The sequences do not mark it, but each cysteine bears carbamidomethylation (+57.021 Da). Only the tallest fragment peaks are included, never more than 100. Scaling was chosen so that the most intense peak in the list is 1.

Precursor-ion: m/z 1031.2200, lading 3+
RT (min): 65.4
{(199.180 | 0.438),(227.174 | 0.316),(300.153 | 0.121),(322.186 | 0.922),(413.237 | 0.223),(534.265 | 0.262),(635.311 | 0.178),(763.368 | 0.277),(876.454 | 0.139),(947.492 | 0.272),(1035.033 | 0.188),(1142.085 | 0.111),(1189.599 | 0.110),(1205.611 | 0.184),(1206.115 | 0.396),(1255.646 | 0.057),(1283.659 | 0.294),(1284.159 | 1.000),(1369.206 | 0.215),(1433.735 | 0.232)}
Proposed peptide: ILEGLGVQVDRPTPLQWNQAIQTPDFR
Reliability: 0.70
Next best: ILEGLGVKVDRPTPLQWNQAIQTPDFR (prob. 0.20)
Measured neutral mass: 3090.638 Da
Fragment ions for the leading candidate:
322.186,y2
534.265,y4
635.311,y5
763.368,y6
876.454,y7
947.492,y8
1189.599,y10
1205.611,y20²⁺
1283.659,y22²⁺
227.174,b2
413.237,b4
199.180,a2
300.153,LEG internal
1206.115,y20²⁺ 13C

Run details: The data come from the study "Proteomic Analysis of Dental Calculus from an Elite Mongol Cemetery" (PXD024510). Shotgun palaeoproteomics of ancient human dental calculus from Mongol-era elite individuals in permafrost burials was used to detect dietary proteins, especially milk proteins from yak, horse, cattle and sheep/goat. Calculus from 11 adult individuals was analysed, one run per individual, with no experimental groups. Protease: trypsin.